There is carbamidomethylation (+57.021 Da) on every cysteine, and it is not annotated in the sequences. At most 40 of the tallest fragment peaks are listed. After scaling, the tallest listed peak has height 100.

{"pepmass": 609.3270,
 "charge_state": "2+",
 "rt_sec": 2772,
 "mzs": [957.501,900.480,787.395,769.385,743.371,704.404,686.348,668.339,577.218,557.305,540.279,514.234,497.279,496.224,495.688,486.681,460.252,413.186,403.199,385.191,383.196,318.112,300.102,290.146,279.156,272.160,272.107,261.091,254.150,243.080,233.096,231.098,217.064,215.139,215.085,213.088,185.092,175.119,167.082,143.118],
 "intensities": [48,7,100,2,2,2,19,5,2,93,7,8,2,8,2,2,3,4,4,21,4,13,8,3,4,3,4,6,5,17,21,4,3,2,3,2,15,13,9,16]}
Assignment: EAEAILM(ox)VTPK (confidence 60%); else something unlisted (confidence 40%)
Neutral mass: 1216.639 Da
Marked peaks: 704.404: y6
Apparently also in the isolation window: EMGITEPGIDR (2+), giving 175.119: y1, 261.091: b2, 290.146: y2, 318.112: b3, 460.252: y4, 557.305: y5, 686.348: y6, 787.395: y7, 900.480: y8, 957.501: y9

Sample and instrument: The sample derives from Moorella thermoacetica ATCC 39073. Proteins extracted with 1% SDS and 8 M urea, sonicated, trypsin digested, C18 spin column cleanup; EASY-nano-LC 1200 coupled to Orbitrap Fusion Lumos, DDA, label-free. Recorded for this sample: strain: ATCC 39073. The protease used was trypsin. Precursors were fragmented using HCD; instrument: Orbitrap Fusion Lumos.